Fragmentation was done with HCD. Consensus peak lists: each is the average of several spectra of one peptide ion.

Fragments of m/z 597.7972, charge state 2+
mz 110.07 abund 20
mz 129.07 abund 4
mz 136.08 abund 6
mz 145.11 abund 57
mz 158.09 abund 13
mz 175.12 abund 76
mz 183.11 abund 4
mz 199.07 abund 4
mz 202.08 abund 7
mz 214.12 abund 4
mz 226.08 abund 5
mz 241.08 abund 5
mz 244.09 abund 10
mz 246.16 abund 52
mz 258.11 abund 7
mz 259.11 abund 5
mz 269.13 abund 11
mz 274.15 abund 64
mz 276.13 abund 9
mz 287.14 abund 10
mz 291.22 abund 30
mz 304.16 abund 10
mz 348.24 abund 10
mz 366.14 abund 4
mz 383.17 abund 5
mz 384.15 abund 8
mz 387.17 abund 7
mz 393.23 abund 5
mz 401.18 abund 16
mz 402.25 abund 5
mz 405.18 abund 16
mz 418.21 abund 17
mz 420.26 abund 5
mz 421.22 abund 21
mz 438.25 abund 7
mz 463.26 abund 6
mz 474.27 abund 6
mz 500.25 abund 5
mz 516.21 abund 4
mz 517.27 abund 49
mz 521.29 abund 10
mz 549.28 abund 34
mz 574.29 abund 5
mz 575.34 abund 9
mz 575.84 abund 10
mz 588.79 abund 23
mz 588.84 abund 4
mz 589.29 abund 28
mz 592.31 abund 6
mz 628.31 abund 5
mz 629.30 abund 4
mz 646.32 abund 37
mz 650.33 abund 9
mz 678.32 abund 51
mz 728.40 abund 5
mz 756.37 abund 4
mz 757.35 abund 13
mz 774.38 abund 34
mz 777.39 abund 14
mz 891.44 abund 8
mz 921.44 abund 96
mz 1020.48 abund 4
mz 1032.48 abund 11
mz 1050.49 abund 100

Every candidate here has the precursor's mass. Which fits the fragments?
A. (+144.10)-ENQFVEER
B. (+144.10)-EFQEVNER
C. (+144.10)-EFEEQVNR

Best fit: B
Count of matched b and y ions: 6 for A, 14 for B and 6 for C.

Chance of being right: 99%
Assignments:
175.12: y1
304.16: y2
418.21: y3
517.27: y4
646.32: y5
774.38: y6
921.44: y7
274.15: b1
421.22: b2
549.28: b3
678.32: b4
777.39: b5
891.44: b6
1020.48: b7
158.09: y1-NH3
287.14: y2-NH3
401.18: y3-NH3
500.25: y4-NH3
628.31: y5-H2O
629.30: y5-NH3
756.37: y6-H2O
757.35: y6-NH3
246.16: a1
393.23: a2
521.29: a3
650.33: a4
588.79: parent-H2O²⁺
589.29: parent-NH3²⁺
214.12: int. VN
226.08: int. NE-H2O
244.09: int. NE
258.11: int. QE
276.13: int. FQ
387.17: int. FQE-H2O
405.18: int. FQE
145.11: intact tag